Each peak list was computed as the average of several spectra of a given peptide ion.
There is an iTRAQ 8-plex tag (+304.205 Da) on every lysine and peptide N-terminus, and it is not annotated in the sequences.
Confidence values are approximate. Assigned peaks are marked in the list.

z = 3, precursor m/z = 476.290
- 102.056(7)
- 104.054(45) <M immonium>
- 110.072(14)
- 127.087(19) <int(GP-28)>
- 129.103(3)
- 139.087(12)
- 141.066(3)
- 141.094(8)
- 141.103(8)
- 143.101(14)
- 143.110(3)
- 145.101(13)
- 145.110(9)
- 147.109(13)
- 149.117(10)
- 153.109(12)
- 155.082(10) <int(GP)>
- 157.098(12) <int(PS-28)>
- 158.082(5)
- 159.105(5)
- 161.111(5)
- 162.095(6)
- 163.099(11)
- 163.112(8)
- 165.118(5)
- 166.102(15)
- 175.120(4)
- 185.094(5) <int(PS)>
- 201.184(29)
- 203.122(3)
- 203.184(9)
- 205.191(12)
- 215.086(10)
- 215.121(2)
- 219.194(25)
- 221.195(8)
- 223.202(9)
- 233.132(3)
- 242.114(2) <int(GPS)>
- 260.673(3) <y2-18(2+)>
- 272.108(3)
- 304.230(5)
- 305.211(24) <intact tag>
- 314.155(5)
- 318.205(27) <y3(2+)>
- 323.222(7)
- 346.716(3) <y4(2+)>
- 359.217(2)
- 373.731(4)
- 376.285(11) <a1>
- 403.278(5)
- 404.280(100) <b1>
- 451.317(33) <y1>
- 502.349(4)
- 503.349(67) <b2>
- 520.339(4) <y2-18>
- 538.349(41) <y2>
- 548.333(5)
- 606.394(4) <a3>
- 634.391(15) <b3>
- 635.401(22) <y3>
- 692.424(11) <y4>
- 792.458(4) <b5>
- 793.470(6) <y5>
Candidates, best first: {"VVMTGPSK": "99%"}
Mods: only the fixed ones; Elemental formula: C49[13C]14H111N15[15N]2O17S; Explained intensity: 58%; Backbone bonds with an ion: 7 of 7; Species: Escherichia coli; Order taken from the database: none

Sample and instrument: Biological source: Escherichia coli. Dissociation method: HCD.